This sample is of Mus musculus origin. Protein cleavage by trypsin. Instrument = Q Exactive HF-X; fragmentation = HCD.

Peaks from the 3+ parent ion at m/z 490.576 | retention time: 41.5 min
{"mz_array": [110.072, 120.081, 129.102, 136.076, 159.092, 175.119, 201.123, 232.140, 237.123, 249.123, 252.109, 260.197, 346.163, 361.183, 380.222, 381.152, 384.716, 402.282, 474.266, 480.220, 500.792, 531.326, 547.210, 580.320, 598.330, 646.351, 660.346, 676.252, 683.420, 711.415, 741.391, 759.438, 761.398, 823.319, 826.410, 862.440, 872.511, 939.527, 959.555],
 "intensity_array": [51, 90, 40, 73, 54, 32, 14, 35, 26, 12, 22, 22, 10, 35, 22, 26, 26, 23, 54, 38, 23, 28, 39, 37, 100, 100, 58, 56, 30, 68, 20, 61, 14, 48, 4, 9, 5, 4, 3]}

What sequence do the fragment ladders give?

With m/z 490.576 and charge 3+, the precursor has a neutral mass of 1468.706 Da.

From a start of water plus a proton (19.018), the y ions read from the C-terminal end:
y1 175.119: +156.101 = R
y2 232.140: +57.021 = G
y3 361.183: +129.043 = E
y4 474.266: +113.083 = L/I
y5 660.346: +186.080 = W
y6 761.398: +101.052 = T
y7 862.440: +101.042 = T
From the end of the y ladder to the whole peptide (MH+): 607.27 = an unassigned stretch

For the b series, read from the N-terminus and start from a proton (1.007):
b2 252.109: +251.102 = perhaps H + N (order unknown)
b3 381.152: +129.043 = E
b4 480.220: +99.068 = V

Across the two ladders, b 480.220 to the complement of y 862.440: 128.06 = Q

These singly charged ions give only part of the sequence: <gap 251.102>EVQTTWLEGR. Any L could be I.

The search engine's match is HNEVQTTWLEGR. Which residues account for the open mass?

HN weighs 251.102, for the gap of 251.102.
The peptide's calculated mass is 1468.706 Da.

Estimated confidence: 0.99
Marked peaks: y5 at 660.346 | y4 at 474.266 | imm W at 159.092 | imm H at 110.072 | b4 at 480.220 | y2 at 232.140 | y3 at 361.183 | y1 at 175.119 | b3 at 381.152 | b2 at 252.109 | y6 at 761.398 | b6-H2O^2 at 346.163 | y7 at 862.440
Looks chimeric with: SRPVASILDEVRK (3+, m/z 490.62): y3 at 402.282 | y4 at 531.326 | b6 at 598.330 | y5 at 646.351 | b7 at 711.415 | y6 at 759.438 | b9 at 939.527 | y8 at 959.555